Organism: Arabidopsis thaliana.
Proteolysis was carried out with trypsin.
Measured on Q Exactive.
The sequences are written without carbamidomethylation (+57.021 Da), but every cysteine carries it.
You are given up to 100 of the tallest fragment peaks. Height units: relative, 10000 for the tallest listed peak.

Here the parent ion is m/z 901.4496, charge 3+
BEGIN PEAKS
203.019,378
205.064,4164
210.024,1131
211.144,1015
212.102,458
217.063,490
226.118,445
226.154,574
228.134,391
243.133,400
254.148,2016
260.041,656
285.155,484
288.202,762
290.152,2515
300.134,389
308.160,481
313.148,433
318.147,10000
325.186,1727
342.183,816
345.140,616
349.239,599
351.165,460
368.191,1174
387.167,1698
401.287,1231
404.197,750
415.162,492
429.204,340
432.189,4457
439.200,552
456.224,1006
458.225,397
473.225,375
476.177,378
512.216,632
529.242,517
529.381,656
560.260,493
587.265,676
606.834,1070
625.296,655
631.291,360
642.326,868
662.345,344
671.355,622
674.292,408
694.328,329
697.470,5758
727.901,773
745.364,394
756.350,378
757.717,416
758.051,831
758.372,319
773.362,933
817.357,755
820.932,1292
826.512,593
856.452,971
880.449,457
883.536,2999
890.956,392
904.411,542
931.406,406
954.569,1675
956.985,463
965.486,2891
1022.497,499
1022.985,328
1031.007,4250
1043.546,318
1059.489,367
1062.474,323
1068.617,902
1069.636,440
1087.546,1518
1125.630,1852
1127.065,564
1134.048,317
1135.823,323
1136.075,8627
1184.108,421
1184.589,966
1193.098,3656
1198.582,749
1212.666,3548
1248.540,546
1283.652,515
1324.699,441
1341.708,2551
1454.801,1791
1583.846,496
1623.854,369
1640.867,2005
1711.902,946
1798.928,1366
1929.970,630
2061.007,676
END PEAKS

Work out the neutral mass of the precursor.
2701.327 Da. Working: subtract the proton mass 1.00728 from the m/z, then multiply by 3.

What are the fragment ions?
288.20	y2
401.29	y3
529.38	y4
697.47	y6
349.24	y6²⁺
826.51	y7
883.54	y8
954.57	y9
1068.62	y10
1125.63	y11
1212.67	y12
606.83	y12²⁺
1341.71	y13
671.36	y13²⁺
1454.80	y14
727.90	y14²⁺
1583.85	y15
1640.87	y16
820.93	y16²⁺
1711.90	y17
856.45	y17²⁺
1798.93	y18
1929.97	y19
965.49	y19²⁺
2061.01	y20
1031.01	y20²⁺
1087.55	y21²⁺
1136.08	y22²⁺
1193.10	y23²⁺
205.06	b2
318.15	b3
432.19	b4
529.24	b5
642.33	b6
773.36	b7
904.41	b8
1062.47	b10
1248.54	b12
890.96	y18-H2O²⁺
1022.50	y20-NH3²⁺
1127.07	y22-H2O²⁺
1184.59	y23-NH3²⁺
254.15	b3-CH4SO
300.13	b3-H2O
368.19	b4-CH4SO
415.16	b4-NH3
512.22	b5-NH3
625.30	b6-NH3
290.15	a3
404.20	a4
211.14	internal PI
212.10	internal NP
228.13	internal IN
243.13	internal EL
285.16	internal GIN
325.19	internal INP
342.18	internal PIM
345.14	internal SAGE
456.22	internal NPIM
473.23	internal PIMM
560.26	internal PIMMS
631.29	internal PIMMSA

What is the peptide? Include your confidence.
M[+15.9949]GINPIMMSAGELESGNAGEPAKLIR
Match confidence: very high

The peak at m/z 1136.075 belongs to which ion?
m/z 1136.075 is assigned as y22²⁺, that is, the last 22 residues (PIMMSAGELESGNAGEPAKLIR), charge 2+.

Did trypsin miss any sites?
Yes, 1; the enzyme did not cut after K23.

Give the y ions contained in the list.
y2, y3, y4, y6, y7, y8, y9, y10, y11, y12, y13, y14, y15, y16, y17, y18, y19, y20, y21, y22 and y23.